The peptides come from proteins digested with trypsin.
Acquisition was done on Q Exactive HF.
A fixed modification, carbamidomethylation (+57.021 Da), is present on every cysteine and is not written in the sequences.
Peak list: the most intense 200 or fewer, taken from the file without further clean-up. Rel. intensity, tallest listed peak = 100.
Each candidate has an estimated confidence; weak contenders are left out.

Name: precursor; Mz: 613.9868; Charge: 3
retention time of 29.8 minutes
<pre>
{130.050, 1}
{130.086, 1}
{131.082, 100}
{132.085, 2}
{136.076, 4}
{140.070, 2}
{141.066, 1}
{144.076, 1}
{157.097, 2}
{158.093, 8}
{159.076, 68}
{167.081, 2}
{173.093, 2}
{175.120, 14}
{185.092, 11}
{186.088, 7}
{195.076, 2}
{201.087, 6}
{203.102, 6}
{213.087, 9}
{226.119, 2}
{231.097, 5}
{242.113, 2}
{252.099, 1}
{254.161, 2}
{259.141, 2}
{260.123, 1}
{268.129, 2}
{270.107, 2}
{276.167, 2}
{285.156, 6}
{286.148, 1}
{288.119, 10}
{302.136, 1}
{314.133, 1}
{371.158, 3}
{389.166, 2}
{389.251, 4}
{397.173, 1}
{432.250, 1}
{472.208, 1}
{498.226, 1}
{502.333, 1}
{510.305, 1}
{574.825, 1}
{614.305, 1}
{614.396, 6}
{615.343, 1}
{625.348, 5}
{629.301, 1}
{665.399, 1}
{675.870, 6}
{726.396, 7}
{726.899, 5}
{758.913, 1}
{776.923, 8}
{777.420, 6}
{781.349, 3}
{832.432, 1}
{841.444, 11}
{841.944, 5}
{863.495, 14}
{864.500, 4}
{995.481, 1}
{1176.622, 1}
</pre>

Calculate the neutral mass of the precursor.
M = (m/z − 1.00728) × 3 = 1838.939 Da.

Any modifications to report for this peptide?
No modifications to list.

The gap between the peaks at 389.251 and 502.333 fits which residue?
A difference of 113.082 is observed; it matches leucine or isoleucine (L/I), residue mass 113.084.

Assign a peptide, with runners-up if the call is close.
SAETTTTERPTYILTR (prob. 99%)

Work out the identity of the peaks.
- 131.082: a2
- 132.085: a2 iso1
- 136.076: immonium Y
- 141.066: b2-H2O
- 158.093: y1-NH3
- 159.076: b2
- 173.093: internal AE-CO
- 175.120: y1
- 185.092: internal TT-H2O
- 201.087: internal AE
- 203.102: internal TT
- 213.087: internal ET-H2O
- 231.097: internal ET
- 254.161: internal RP
- 259.141: y2-NH3
- 260.123: a3
- 270.107: b3-H2O
- 276.167: y2
- 286.148: internal ER
- 288.119: b3
- 302.136: internal AET
- 371.158: b4-H2O
- 389.166: b4
- 389.251: y3
- 432.250: y7++
- 472.208: b5-H2O
- 502.333: y4
- 510.305: y8++
- 574.825: y9++
- 625.348: y10++
- 665.399: y5
- 675.870: y11++
- 726.396: y12++
- 726.899: y12++ iso1
- 776.923: y13++
- 777.420: y13++ iso1
- 832.432: y14-H2O++
- 841.444: y14++
- 841.944: y14++ iso1
- 863.495: y7
- 864.500: y7 iso1

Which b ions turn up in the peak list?
b2, b3 and b4.

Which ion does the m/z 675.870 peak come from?
m/z: 675.870 | Ion: y11++ | Description: the last 11 residues (TTERPTYILTR), charge 2+

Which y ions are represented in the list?
y1, y2, y3, y4, y5, y7, y8, y9, y10, y11, y12, y13 and y14.